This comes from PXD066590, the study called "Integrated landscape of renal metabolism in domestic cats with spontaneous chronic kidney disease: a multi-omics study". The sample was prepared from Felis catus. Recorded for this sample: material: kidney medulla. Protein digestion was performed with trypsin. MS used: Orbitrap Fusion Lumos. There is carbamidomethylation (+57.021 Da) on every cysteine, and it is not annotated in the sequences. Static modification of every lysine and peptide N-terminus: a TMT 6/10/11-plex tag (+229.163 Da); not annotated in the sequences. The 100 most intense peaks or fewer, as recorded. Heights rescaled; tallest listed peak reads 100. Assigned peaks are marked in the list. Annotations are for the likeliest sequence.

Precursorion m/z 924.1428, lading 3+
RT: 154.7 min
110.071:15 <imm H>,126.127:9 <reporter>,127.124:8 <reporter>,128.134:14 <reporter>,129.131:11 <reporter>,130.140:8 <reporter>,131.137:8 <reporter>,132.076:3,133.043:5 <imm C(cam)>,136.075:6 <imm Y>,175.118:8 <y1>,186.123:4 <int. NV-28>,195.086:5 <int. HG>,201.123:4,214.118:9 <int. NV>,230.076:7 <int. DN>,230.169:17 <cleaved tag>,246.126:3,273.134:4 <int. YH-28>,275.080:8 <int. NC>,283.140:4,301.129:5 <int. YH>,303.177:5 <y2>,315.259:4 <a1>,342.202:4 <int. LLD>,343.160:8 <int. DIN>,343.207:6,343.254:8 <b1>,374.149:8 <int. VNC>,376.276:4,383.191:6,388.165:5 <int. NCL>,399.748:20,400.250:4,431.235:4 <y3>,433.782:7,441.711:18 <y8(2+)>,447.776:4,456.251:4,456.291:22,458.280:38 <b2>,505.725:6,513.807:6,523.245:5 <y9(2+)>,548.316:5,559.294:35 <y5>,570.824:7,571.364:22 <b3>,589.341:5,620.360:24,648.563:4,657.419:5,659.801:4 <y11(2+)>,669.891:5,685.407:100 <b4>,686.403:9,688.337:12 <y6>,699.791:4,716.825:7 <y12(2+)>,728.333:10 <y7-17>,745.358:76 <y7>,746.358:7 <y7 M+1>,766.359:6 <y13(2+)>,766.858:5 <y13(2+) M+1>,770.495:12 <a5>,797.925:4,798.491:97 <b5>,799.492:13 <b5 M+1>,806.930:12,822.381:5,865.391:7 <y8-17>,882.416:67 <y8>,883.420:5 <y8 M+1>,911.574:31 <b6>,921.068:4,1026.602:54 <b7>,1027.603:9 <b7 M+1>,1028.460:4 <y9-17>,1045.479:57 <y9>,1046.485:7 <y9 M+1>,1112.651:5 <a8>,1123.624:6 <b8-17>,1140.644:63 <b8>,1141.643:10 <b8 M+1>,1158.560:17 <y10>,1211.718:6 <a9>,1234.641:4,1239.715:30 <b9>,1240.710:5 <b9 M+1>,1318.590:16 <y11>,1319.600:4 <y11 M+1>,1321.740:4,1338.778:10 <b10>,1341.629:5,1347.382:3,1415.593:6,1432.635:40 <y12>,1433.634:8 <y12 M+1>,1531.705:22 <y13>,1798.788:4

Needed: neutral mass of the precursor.
(m/z − 1.00728) × 3 = 2769.407 Da.

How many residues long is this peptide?
22 residues.

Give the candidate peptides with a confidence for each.
LDINLLDNVVNCLYHGEGAQQR
Certainty: 99%
Could also be: none close